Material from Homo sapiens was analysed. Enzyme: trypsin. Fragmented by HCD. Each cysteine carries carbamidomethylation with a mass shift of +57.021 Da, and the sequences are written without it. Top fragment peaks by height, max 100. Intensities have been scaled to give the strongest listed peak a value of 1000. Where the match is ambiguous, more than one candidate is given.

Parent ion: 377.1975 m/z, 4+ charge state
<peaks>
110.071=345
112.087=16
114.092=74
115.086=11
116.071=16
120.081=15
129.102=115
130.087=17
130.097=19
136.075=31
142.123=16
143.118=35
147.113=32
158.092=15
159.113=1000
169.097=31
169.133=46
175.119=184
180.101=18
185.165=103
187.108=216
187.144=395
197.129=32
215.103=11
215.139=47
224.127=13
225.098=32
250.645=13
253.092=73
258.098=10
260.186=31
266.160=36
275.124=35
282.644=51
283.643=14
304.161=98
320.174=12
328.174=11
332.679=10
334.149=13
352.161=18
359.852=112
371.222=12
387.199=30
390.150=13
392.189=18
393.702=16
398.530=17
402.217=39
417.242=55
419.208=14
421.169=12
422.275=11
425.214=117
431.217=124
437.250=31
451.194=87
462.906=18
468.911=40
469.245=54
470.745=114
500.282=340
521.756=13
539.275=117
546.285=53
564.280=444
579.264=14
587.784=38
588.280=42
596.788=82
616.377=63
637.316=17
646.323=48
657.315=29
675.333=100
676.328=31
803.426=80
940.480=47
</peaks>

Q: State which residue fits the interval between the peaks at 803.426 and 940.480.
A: The difference is 137.054, which corresponds to histidine (H), residue mass 137.059.

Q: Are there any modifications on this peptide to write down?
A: No reportable modification.

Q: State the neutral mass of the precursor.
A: In daltons, 1504.761, from (m/z − 1.00728) × 4.

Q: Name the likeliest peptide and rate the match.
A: TLVDHHKEELER
P(correct): 99%

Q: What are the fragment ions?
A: 110.07 = imm H; 112.09 = imm R-NH3; 158.09 = y1-NH3; 175.12 = y1; 187.14 = a2; 197.13 = b2-H2O; 215.14 = b2; 304.16 = y2; 352.16 = internal-VDH; 359.85 = y8 3+; 390.15 = internal-DHH; 393.70 = y6-NH3 2+; 402.22 = y6 2+; 417.24 = y3; 431.22 = y10 3+; 468.91 = y11 3+; 469.25 = y11 3+ M+1; 470.75 = y7 2+; 539.28 = y8 2+; 546.29 = y4; 587.78 = y9-H2O 2+; 588.28 = y9-NH3 2+; 596.79 = y9 2+; 637.32 = y10-H2O 2+; 646.32 = y10 2+; 657.32 = y5-H2O; 675.33 = y5; 803.43 = y6; 940.48 = y7

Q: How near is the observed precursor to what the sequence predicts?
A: Calculated m/z: 377.1981; error: -1.7 ppm.

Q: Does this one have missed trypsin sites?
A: 1, C-terminal to K7.

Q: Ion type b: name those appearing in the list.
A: b2.